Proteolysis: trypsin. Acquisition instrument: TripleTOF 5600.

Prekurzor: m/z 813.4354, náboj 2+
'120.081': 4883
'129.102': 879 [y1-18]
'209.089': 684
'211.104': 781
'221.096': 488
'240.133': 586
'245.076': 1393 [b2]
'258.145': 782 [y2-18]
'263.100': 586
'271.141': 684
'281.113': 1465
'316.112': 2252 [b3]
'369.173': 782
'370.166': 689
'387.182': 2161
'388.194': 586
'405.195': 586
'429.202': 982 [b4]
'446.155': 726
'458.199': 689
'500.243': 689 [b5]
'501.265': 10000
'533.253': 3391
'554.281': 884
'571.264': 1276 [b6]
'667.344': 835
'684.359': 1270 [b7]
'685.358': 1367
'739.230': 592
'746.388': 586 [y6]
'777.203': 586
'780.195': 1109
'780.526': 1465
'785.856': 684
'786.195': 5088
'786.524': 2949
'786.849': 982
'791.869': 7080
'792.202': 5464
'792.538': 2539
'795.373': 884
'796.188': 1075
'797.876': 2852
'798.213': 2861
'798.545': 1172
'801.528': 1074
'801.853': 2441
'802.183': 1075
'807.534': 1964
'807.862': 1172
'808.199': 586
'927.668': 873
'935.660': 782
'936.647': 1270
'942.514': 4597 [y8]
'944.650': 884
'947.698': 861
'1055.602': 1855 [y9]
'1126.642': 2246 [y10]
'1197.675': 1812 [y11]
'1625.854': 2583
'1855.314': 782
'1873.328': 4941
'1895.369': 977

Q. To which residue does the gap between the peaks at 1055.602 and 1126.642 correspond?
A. That is a gap of 71.040, so it matches alanine (A) (residue mass 71.037).

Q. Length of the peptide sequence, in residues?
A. Residue count: 15.

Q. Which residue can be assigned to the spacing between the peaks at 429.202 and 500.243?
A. Observed 71.041, residue mass 71.037, matched to alanine (A).

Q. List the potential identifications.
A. DEAIAALPVDELIEK 99%

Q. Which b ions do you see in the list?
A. b2, b3, b4, b5, b6 and b7.

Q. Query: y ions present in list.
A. y6, y8, y9, y10 and y11.

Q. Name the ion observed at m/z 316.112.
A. Identity of m/z 316.112: b3 - the first 3 residues (DEA), charge 1+.

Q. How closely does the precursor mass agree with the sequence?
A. We calculate m/z 813.4353, so the error is +0.2 ppm.